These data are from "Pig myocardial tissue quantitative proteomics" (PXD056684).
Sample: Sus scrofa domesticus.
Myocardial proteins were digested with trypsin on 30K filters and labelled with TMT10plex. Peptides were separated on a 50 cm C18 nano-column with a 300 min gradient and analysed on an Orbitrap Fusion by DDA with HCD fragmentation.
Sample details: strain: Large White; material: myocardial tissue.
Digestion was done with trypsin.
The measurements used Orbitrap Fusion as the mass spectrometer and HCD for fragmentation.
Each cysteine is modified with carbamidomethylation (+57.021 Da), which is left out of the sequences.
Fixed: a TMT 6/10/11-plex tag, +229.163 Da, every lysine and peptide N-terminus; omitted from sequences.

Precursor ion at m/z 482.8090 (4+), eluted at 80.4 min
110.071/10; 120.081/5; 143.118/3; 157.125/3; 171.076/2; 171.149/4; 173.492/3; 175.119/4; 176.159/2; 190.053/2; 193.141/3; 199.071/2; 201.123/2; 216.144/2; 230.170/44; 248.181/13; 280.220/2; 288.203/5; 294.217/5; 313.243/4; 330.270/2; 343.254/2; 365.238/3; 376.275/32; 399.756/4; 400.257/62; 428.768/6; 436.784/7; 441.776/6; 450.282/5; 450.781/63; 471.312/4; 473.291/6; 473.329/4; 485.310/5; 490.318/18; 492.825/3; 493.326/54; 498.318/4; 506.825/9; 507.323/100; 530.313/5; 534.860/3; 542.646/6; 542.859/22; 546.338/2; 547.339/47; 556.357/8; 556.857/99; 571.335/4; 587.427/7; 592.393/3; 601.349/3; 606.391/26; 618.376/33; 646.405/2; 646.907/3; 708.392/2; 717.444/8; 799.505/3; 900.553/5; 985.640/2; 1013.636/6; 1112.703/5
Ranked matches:
* KPDTIVVVAGNK: 0.99
Mods: only the fixed ones; Monoisotopic mass: 1927.2075 Da; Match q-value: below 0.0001
Fragment annotation: 376.275 y1, 490.318 y2, 547.339 y3, 618.376 y4, 717.444 y5, 587.427 b1, 294.217 b1^2, 799.505 b3, 400.257 b3^2, 900.553 b4, 450.781 b4^2, 1013.636 b5, 507.323 b5^2, 1112.703 b6, 556.857 b6^2, 606.391 b7^2, 473.291 y2-NH3, 530.313 y3-NH3, 601.349 y4-NH3, 556.357 y9-H2O^2, 441.776 b4-H2O^2, 498.318 b5-H2O^2, 985.640 a5, 230.170 cleaved tag